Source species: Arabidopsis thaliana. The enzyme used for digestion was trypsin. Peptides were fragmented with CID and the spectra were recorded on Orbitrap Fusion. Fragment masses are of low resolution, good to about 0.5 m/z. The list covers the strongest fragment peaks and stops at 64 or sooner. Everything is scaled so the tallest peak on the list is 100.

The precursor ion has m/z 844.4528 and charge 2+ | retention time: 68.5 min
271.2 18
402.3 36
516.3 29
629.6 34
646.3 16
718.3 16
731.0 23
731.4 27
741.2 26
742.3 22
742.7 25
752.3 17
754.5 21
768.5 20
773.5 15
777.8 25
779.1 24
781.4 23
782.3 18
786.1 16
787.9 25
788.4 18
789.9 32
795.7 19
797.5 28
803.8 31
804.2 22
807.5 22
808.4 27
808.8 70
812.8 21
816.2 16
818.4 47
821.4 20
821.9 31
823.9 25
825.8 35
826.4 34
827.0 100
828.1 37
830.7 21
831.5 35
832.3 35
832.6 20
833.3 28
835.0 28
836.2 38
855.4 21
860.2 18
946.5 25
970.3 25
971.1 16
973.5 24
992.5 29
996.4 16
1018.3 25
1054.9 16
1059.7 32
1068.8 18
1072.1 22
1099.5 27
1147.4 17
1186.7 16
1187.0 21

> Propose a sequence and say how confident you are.
LLDC(cam)SEDILLNLAAK (prob. 0.99)

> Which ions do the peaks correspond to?
y4 (402.3); y5 +N (516.3); y6 +L (629.6); y7 +L (742.7); y8 +I (855.4); y10 +ED (1099.5); y11 +S (1186.7); y13++ +DC(cam) (731.4); y14++ +L (787.9); b6 (718.3); b8 +DI (946.5); b9 +L (1059.7); y3-H2O (271.2)

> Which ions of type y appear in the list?
y4, y5, y6, y7, y8, y10, y11, y13 and y14.

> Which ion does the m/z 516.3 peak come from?
The ion at m/z 516.3 is y5, corresponding to the last 5 residues (NLAAK), charge 1+.

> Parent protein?
Peroxisomal ATPase PEX1 (PEX1, Q9FNP1), residues 761 to 775 (shared; other genes: 3).